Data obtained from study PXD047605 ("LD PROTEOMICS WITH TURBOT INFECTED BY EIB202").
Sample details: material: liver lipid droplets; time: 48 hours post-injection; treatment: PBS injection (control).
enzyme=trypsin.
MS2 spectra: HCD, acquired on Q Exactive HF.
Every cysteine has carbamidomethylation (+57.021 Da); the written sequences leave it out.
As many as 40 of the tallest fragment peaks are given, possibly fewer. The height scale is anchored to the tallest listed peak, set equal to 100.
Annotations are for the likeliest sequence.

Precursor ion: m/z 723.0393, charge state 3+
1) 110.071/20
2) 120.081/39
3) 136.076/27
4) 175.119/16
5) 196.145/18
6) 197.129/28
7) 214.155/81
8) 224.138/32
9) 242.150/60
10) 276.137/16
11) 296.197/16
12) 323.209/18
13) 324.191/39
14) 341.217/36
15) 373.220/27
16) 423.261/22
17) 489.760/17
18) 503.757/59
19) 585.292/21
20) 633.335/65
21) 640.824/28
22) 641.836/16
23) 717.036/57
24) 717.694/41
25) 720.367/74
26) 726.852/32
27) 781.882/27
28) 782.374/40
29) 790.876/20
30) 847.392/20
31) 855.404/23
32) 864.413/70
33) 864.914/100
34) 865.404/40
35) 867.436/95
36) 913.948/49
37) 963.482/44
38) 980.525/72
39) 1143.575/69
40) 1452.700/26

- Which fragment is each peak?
  175.119 y1 +R | 373.220 y3 +PT | 633.335 y5 +PY | 720.367 y6 +S | 867.436 y7 +F | 980.525 y8 +L | 1143.575 y9 +Y | 640.824 y10 2+ +H | 1452.700 y12 +GN(deam) | 726.852 y12 2+ | 790.876 y13 2+ +Q | 864.413 y14 2+ +F | 913.948 y15 2+ +V | 963.482 y16 2+ +V | 242.150 b2 +QL | 341.217 b3 +V | 781.882 y13-H2O 2+ | 782.374 y13-NH3 2+ | 855.404 y14-H2O 2+ | 224.138 b2-H2O | 323.209 b3-H2O | 324.191 b3-NH3 | 423.261 b4-NH3 | 503.757 b9-H2O 2+ | 585.292 b10-H2O 2+ | 641.836 b11-H2O 2+ | 214.155 a2 | 717.036 precursor-H2O 3+ | 276.137 int(FQ) | 110.071 immonium H | 120.081 immonium F | 136.076 immonium Y | 864.914 y14 2+ isotope

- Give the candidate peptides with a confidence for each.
  QLVVFQGN(deam)HYLFSPYPTR - very likely

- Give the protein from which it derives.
  Dolichyl-diphosphooligosaccharide--protein glycosyltransferase subunit 1 (F2P81_013008, A0A6A4STM7), residues 148 to 165 (other genes whose proteins hold it: 1).

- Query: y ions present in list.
  y1, y3, y5, y6, y7, y8, y9, y10, y12, y13, y14, y15 and y16.

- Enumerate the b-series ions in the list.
  b2 and b3.

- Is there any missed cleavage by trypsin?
  No missed sites.